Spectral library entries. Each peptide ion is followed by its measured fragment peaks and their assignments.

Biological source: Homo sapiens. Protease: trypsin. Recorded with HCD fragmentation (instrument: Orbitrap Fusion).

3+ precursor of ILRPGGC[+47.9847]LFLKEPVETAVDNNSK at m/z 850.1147
175.12;8
270.19;6
286.14;7 "int(AVD)"
346.14;6
364.15;7
371.23;8 "int(LKE)"
381.22;15
383.28;65 "b3"
399.23;7
446.24;100
448.25;6
452.25;16
462.23;8 "y4"
470.27;6
476.18;11
518.30;7 "int(FLKE)"
539.29;7
545.31;10
557.29;7
577.26;13 "y5"
587.30;8 "y11++"
594.38;7 "b6"
604.28;6
616.34;11
622.37;10
623.25;8 "int(PGGC[+47.9847]LF)"
637.42;7
658.35;20
676.33;12 "y6"
686.35;7
715.86;10 "y13++"
716.36;10 "y13++ M+1"
718.88;10
719.38;24
735.45;22
745.37;10 "b7"
747.37;11 "y7"
772.41;8 "y14++"
776.48;8
780.65;6
818.38;28
832.45;11
833.43;12
841.43;7 "b8-NH3"
845.94;8 "y15++"
848.41;18 "y8"
858.45;18 "b8"
892.44;7
947.43;39
977.46;20 "y9"
993.47;9
1005.52;14 "b9"
1041.53;6
1042.52;9
1060.51;41
1076.52;6 "y10"
1083.54;9 "y20++"
1118.61;14 "b10"
1155.59;9
1156.56;7 "y11-NH3"
1173.59;69 "y11"
1302.63;15 "y12"
1336.68;9
1437.75;9
ID confidence: 0.90

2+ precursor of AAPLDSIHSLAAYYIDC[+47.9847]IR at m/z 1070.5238
175.12;100 "y1"
226.12;4
286.14;7
288.20;37 "y2"
298.14;3
319.17;5
325.19;4
326.17;4 "int(PLD)"
418.24;3
439.20;4 "y3"
500.26;6
529.26;7
554.23;4 "y4"
604.33;5
613.35;5
689.29;3
733.37;5
753.36;3
805.42;5 "b8"
806.40;3
830.37;5 "y6"
862.41;5
863.43;3
892.46;5 "b9"
893.44;3
933.44;12
934.47;6
987.54;5 "b10-H2O"
988.40;4
989.42;3
993.45;4
1005.54;12 "b10"
1034.50;3
1044.49;3
1050.53;3
1052.50;3
1053.51;3
1062.50;15
1076.58;11 "b11"
1118.56;6
1125.56;3
1147.61;12 "b12"
1168.60;4
1175.57;9
1225.58;14
1231.64;4
1246.61;10
1310.68;11 "b13"
1317.65;5
1431.76;6
1446.71;3
1473.74;7 "b14"
1531.79;3
1543.74;5
1586.82;4 "b15"
1600.77;6
1609.74;4
1611.77;3
1666.77;3
1701.86;7 "b16"
1755.96;7
1756.94;7
1770.88;4
1883.97;4
ID confidence: 0.90

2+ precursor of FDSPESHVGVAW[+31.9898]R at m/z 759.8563
110.07;65 "immonium H"
120.08;46 "immonium F"
129.10;36
133.04;16
136.08;22
147.11;16
175.12;63 "y1"
185.17;73
201.10;27
213.16;25
215.14;24
235.11;21 "a2"
243.14;17
263.10;39 "b2"
275.17;17
311.14;14
314.13;14 "int(SPE)"
342.20;18
373.12;22
375.18;40 "y2-H2O"
381.18;17
388.26;17
446.21;15
464.23;19 "y3"
566.27;15
576.29;20 "y10-H2O++"
585.29;58 "y10++"
590.32;16
602.31;29
619.80;21 "y11-H2O++"
620.32;100 "y5"
628.81;59 "y11++"
637.30;17
667.32;21
676.35;31
687.32;31
701.38;16
719.39;49 "y6"
742.41;15
750.85;31 "parent-H2O++"
772.33;18 "a7"
782.31;15 "b7-H2O"
800.32;27 "b7"
821.39;20
830.38;53
856.45;35 "y7"
876.47;25
899.39;22 "b8"
929.45;57
935.46;15
941.13;16
941.46;20
943.48;36 "y8"
956.41;15 "b9"
1028.52;49
1055.49;19 "b10"
1072.51;16 "y9"
1126.53;15 "b11"
1127.58;15
1163.05;15
1163.52;18
1169.58;26 "y10"
1171.57;25
1172.05;96
ID confidence: 0.90

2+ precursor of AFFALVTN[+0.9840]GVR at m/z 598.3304
84.05;7
84.08;8
86.10;100 "immonium L/I"
87.06;3
101.07;7
102.06;5
110.07;12
120.08;86 "immonium F"
129.10;17
130.09;4
136.08;11
143.12;5
147.11;10
157.13;3
158.09;4 "y1-NH3"
159.09;6
171.11;4
173.13;5 "int(VT-CO)"
175.12;14 "y1"
183.15;4
185.17;8 "int(LV-CO)"
187.14;3
191.12;40 "a2"
197.13;4
199.18;10
201.12;7 "int(VT)"
212.10;3
213.16;5 "int(LV)"
215.14;3
217.14;4
219.11;47 "b2"
227.10;3
227.18;5
233.17;3
243.14;3
245.13;4
267.15;3 "int(FF-CO)"
288.20;3
295.15;4 "int(FF)"
321.16;8
331.21;36 "y3"
332.20;9 "int(FAL)"
366.18;35 "b3"
403.23;4
409.23;4 "a4"
437.22;16 "b4"
446.24;24 "y4"
505.29;3
522.31;4 "a5"
530.26;4 "y5-NH3"
547.29;49 "y5"
550.30;3 "b5"
561.31;3
571.35;5
585.34;6
589.31;3
646.36;56 "y6"
704.37;4
722.39;8
759.44;51 "y7"
830.48;44 "y8"
957.56;3
977.55;28 "y9"
982.56;4
ID confidence: 0.98

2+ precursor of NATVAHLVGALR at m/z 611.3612
86.10;81 "immonium L/I"
87.06;10 "a1"
101.07;5
102.06;10
110.07;28 "immonium H"
120.08;27
129.10;27
130.09;7
136.08;22
141.07;8
147.11;12
158.09;30 "a2"
173.13;8 "int(TV-CO)"
175.12;24 "y1"
186.09;36 "b2"
187.14;5
201.12;10 "int(TV)"
209.10;6 "int(AH)"
215.14;6
229.12;5
251.15;8 "int(HL)"
259.14;8 "a3"
269.13;44 "b3-H2O"
276.17;6
287.14;21 "b3"
356.07;5
368.19;29 "b4-H2O"
383.24;23 "y7++"
386.21;6 "b4"
416.26;25 "y4"
418.76;20 "y8++"
439.23;7 "b5-H2O"
457.24;6 "b5"
468.30;12 "y9++"
509.81;9 "y10-H2O++"
515.34;43 "y5"
518.82;35 "y10++"
554.34;10 "y11++"
559.33;10
566.31;6 "a6"
577.28;8 "b6-NH3"
593.84;7
594.30;13 "b6"
602.36;10 "parent-H2O++"
602.85;18 "parent-NH3++"
616.35;6
628.42;55 "y6"
636.26;9
653.38;5
672.89;9
676.35;5
696.43;10
707.39;11 "b7"
765.48;82 "y7"
806.46;5 "b8"
823.38;5
829.42;4
836.51;100 "y8"
888.42;6
889.40;4
907.41;7
935.58;43 "y9"
987.49;5
1036.63;29 "y10"
ID confidence: 0.99